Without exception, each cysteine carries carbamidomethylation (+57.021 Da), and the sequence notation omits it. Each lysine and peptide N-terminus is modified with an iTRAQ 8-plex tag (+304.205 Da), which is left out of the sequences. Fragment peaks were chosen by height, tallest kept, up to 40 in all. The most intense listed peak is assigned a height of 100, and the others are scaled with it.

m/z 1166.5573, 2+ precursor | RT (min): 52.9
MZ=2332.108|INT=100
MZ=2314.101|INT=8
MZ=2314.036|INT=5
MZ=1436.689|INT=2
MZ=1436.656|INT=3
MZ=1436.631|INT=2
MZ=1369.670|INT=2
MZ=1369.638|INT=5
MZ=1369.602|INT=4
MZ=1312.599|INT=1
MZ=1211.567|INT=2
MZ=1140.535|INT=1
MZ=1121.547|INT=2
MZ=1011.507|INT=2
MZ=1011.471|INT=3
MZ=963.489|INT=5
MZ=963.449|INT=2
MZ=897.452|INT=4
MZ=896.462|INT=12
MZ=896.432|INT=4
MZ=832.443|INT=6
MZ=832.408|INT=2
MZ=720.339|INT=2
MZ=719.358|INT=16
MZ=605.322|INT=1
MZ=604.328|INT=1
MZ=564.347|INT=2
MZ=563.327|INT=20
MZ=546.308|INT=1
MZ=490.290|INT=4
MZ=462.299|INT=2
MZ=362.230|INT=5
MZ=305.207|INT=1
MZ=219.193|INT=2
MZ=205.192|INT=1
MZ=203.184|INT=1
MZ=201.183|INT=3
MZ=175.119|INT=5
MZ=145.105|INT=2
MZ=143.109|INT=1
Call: GQNDLMGTAEDFADQFLR
Confidence: 99%
Not ruled out: none in contention
Formula: C93[13C]7H154N27[15N]O34S; Error: -4.6 ppm; Share of listed intensity explained: 78%; Bonds covered: 13 of 17; From protein: Surfeit locus protein 4 (SURF4, A0ABI7VTF3); Residues: 2-19; Organism: Felis catus; Precursor neutral mass: 2331.100 Da
Fragment annotation: 175.119 y1, 362.230 b1, 462.299 a2, 490.290 b2, 546.308 y4-NH3, 563.327 y4, 604.328 b3, 719.358 b4, 832.443 b5, 896.462 y7, 963.489 b6, 1011.507 y8, 1121.547 b8, 1140.535 y9, 1211.567 y10, 1312.599 y11, 1369.638 y12, 1436.656 b11, 2332.108 prec

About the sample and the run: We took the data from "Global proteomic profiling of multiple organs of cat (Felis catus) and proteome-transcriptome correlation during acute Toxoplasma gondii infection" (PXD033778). Sample origin: Felis catus. The sample: time: 7 days post-infection. Cleaved with trypsin. The instrument in this experiment was TripleTOF 5600.